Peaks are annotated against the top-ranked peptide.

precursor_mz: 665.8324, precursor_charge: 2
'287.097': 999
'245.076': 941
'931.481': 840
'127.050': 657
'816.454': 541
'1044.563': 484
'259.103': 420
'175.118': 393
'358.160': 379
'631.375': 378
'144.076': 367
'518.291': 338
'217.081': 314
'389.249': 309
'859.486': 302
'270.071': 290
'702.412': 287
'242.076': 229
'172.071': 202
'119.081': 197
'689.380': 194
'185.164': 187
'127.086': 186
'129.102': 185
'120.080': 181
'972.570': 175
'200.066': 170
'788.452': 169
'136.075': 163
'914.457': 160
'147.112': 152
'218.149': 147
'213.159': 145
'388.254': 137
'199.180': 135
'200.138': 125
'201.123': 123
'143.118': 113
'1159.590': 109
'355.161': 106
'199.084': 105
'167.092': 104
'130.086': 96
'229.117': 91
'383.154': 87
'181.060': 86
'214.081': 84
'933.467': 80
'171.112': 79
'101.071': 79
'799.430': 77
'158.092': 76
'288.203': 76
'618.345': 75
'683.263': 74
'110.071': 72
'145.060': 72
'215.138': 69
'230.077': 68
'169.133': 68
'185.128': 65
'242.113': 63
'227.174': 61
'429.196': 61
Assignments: 144.076: a1, 158.092: y1-NH3, 172.071: b1, 175.118: y1, 185.128: internal AL, 201.123: internal DL-CO, 215.138: internal TL, 229.117: internal DL, 230.077: internal DN, 259.103: a2, 270.071: b2-NH3, 287.097: b2, 288.203: y2, 383.154: b3-NH3, 389.249: y3, 518.291: y4, 631.375: y5, 683.263: b6-NH3, 702.412: y6, 799.430: y7-NH3, 816.454: y7, 914.457: y8-NH3, 931.481: y8, 1044.563: y9, 1159.590: y10
Shortlist:
- [+57.0215]-NDLDNALETLR (moderate, 80%)
Observed mass: 1329.650 Da

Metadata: Enzyme used for proteolysis: trypsin. Note that the data were acquired on Q Exactive HF with HCD fragmentation.